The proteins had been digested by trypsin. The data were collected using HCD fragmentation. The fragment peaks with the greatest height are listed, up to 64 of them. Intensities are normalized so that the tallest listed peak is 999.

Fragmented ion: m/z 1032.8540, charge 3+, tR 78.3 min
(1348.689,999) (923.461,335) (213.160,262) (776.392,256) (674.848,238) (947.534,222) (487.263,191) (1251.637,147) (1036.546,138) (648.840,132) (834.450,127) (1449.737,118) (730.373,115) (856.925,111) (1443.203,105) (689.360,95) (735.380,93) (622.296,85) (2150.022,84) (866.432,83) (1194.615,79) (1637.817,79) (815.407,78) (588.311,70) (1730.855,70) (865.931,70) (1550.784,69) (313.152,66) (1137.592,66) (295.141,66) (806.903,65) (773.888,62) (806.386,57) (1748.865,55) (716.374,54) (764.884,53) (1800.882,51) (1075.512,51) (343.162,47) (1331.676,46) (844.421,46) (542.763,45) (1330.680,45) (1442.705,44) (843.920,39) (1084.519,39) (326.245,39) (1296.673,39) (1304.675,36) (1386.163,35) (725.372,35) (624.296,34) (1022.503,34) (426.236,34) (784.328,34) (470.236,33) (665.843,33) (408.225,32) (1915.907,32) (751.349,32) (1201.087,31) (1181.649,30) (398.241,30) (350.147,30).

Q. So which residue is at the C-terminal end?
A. Residue: arginine (R).

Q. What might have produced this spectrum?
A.
- VILNDAAHLPHDYSTTPGGTLFSTTPGGTR, secure

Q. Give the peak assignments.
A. {"y14": 1348.689, "y9": 923.461, "b2": 213.160, "y8": 776.392, "y14++": 674.848, "b9": 947.534, "y5": 487.263, "y13": 1251.637, "y10": 1036.546, "b12++": 648.840, "b8": 834.450, "y15": 1449.737, "b13++": 730.373, "y28++ 13C": 1443.203, "y7": 689.360, "y21": 2150.022, "b16-H2O++ 13C": 866.432, "y12": 1194.615, "y17": 1637.817, "b15-H2O++": 815.407, "y6": 588.311, "b16-H2O": 1730.855, "b16-H2O++": 865.931, "y16": 1550.784, "int(TPGG)": 313.152, "y11": 1137.592, "b14++": 773.888, "b16": 1748.865, "y15-H2O++": 716.374, "b14-H2O++": 764.884, "y18": 1800.882, "y21++": 1075.512, "int(LND)": 343.162, "y14-H2O 13C": 1331.676, "y14-H2O": 1330.680, "y28++": 1442.705, "b3": 326.245, "b12": 1296.673, "y27++": 1386.163, "y15++": 725.372, "b20-NH3++": 1022.503, "int(PGGTL)": 426.236, "y5-NH3": 470.236, "y14-H2O++": 665.843, "y19": 1915.907, "b11": 1181.649, "int(PHD)": 350.147}

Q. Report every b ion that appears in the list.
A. b2, b3, b8, b9, b11, b12, b13, b14 and b16.

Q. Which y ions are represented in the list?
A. y5, y6, y7, y8, y9, y10, y11, y12, y13, y14, y15, y16, y17, y18, y19, y21, y27 and y28.

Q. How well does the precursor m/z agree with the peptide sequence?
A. The calculated value is m/z 1032.8510, and the resulting error is +2.9 ppm.

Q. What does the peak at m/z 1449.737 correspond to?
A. m/z 1449.737, ion y15, the last 15 residues (TPGGTLFSTTPGGTR), charge 1+.